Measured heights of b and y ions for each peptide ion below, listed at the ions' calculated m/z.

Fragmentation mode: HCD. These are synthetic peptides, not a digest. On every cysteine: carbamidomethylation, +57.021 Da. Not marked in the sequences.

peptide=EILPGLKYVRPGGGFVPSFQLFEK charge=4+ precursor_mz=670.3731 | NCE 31
147.113 15 y1
243.134 15 b2
276.155 8 y2
356.218 1 b3
406.221 3 y6++
423.224 18 y3
498.263 91 y8++
536.308 22 y4
623.376 1 b6
664.366 16 y5
672.375 11 b19+++
719.414 7 b14++
742.741 5 y20+++
755.390 3 y14++
775.091 100 y21+++
792.948 26 b15++
811.435 24 y6
812.786 35 y22+++
842.483 15 b16++
882.975 8 y16++
898.467 39 y7
934.525 7 b18++
964.507 15 y17++
995.520 77 y8
1008.059 3 b19++
1028.554 8 y18++
1094.588 1 y9
1113.607 7 y20++
1162.134 3 y21++

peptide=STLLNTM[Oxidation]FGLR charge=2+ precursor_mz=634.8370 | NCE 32
175.119 11 y1
189.087 28 b2
288.203 3 y2
302.171 27 b3
345.224 12 y3
370.692 2 y6++
415.255 5 b4
427.713 2 y7++
484.255 3 y8++
492.293 22 y4
529.298 1 b5
540.797 2 y9++
639.328 17 y5
740.376 34 y6
854.419 100 y7
967.503 59 y8
1080.587 18 y9

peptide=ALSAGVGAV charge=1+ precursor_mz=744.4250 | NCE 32
118.086 18 y1
185.128 39 b2
189.123 23 y2
246.145 47 y3
272.160 46 b3
343.198 8 b4
345.213 21 y4
400.219 100 b5
402.235 20 y5
473.272 16 y6
499.287 27 b6
556.309 20 b7
560.304 7 y7
627.346 15 b8

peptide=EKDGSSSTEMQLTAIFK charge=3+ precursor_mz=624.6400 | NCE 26
147.113 13 y1
290.179 3 y5++
294.181 33 y2
346.721 5 y6++
407.265 13 y3
410.750 6 y7++
461.193 7 b9++
476.270 26 y8++
478.302 26 y4
526.714 9 b10++
579.350 77 y5
590.743 7 b11++
604.257 2 b6
647.285 3 b12++
691.289 7 b7
692.434 100 y6
733.327 2 b14++
792.337 11 b8
820.493 75 y7
921.380 53 b9
951.533 52 y8
1052.420 13 b10
1080.576 15 y9
1180.479 8 b11

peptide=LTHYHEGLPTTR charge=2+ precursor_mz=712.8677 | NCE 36
175.119 20 y1
276.167 6 y2
352.198 37 b3
455.741 12 y8++
474.267 24 y4
515.261 10 b4
605.802 21 y10++
644.373 48 y6
656.326 10 y11++
773.415 56 y7
838.384 7 b7
910.474 100 y8
1073.537 68 y9

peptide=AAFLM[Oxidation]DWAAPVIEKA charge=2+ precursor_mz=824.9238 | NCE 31
143.081 5 b2
218.150 33 y2
290.150 71 b3
347.193 31 y3
403.234 17 b4
460.277 30 y4
550.269 8 b5
559.345 4 y5
623.810 5 y11++
656.398 100 y6
665.296 10 b6
680.352 5 y12++
727.435 48 y7
753.887 3 y13++
798.472 46 y8
851.376 13 b7
922.413 12 b8
984.551 25 y9
993.450 13 b9
1099.578 39 y10
1189.571 2 b11
1246.614 34 y11
1359.698 8 y12
1506.766 2 y13

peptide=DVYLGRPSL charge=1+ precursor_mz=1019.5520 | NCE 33
215.103 19 b2
219.134 4 y2
316.187 60 y3
378.166 67 b3
472.288 4 y4
491.250 12 b4
529.309 8 y5
548.271 5 b5
642.393 5 y6
704.373 74 b6
801.425 2 b7
805.457 7 y7
904.525 100 y8